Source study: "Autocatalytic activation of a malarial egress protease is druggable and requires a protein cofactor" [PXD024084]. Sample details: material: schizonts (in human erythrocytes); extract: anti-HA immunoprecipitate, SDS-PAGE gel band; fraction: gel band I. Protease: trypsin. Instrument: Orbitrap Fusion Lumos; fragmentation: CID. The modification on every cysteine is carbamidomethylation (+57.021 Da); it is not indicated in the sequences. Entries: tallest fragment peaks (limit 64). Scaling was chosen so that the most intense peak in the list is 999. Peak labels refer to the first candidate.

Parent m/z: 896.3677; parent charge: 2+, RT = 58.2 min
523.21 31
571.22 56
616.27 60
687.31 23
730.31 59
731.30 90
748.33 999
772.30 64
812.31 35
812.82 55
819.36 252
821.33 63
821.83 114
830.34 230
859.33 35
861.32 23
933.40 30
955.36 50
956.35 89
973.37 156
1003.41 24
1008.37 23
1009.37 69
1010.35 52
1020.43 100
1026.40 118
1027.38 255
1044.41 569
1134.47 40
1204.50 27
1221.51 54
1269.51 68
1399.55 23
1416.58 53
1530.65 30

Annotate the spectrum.
* 523.21 = y4
* 748.33 = y6 +PQ
* 819.36 = y7 +A
* 933.40 = y8 +N
* 1020.43 = y9 +S
* 1134.47 = y10 +N
* 1221.51 = y11 +S
* 571.22 = b4
* 772.30 = b6 +SN
* 859.33 = b7 +S
* 973.37 = b8 +N
* 1044.41 = b9 +A
* 1269.51 = b11 +PQ
* 1416.58 = b12 +F
* 1530.65 = b13 +N
* 730.31 = y6-H2O
* 731.30 = y6-NH3
* 1003.41 = y9-NH3
* 1204.50 = y11-NH3
* 955.36 = b8-H2O
* 956.35 = b8-NH3
* 1026.40 = b9-H2O
* 1027.38 = b9-NH3
* 1399.55 = b12-NH3
* 616.27 = internal-PQFNE

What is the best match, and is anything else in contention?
{"FFM[Oxidation]ESNSNAPQFNEN": "99%"}

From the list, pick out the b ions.
b4, b6, b7, b8, b9, b11, b12 and b13.

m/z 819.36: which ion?
m/z 819.36 is identified as y7, representing the last 7 residues (APQFNEN), charge 1+.

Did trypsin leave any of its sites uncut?
No site was missed.